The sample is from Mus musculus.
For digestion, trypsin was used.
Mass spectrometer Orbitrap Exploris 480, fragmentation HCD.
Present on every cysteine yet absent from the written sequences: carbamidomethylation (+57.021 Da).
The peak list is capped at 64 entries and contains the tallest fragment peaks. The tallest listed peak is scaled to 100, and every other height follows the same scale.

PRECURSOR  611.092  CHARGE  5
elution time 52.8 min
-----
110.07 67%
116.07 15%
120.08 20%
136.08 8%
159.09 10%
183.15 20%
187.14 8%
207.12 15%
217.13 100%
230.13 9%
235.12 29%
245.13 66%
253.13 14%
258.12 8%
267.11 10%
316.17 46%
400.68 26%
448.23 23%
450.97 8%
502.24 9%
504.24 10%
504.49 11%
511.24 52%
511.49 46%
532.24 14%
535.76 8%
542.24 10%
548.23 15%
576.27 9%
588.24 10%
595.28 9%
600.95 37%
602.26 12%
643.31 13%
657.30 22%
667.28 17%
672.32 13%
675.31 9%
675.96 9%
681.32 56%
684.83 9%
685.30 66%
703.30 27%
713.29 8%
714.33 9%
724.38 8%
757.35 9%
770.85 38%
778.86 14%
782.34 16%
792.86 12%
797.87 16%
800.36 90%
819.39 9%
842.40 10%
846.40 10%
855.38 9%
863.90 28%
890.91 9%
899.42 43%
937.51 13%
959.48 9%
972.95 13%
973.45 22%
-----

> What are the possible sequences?
PFAWGDGNHTLFHNPHVNPLPTGYEHP
Match confidence: 99%

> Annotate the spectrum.
  116.07 y1+
  253.13 y2+
  602.26 y5+
  703.30 y6+
  800.36 y7+
  400.68 y7++
  245.13 b2+
  316.17 b3+
  502.24 b4+
  542.24 b10++
  672.32 b12++
  797.87 b14++
  532.24 b14+++
  846.40 b15++
  643.31 b17+++
  681.32 b18+++
  235.12 y2-H2O+
  685.30 y6-H2O+
  782.34 y7-H2O+
  217.13 a2+
  230.13 int AW-CO
  258.12 int AW
  267.11 int EH
  448.23 int NPHV
  548.23 int PTGYE
  110.07 imm H
  120.08 imm F
  136.08 imm Y
  159.09 imm W

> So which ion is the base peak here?
The signal at m/z 217.13 corresponds to a2+, namely the first 2 residues (PF), charge 1+, minus CO.

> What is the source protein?
Cytochrome c oxidase subunit 6A2, mitochondrial (Cox6a2, P43023), residues 71 to 97.

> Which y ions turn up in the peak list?
y1, y2, y5, y6 and y7.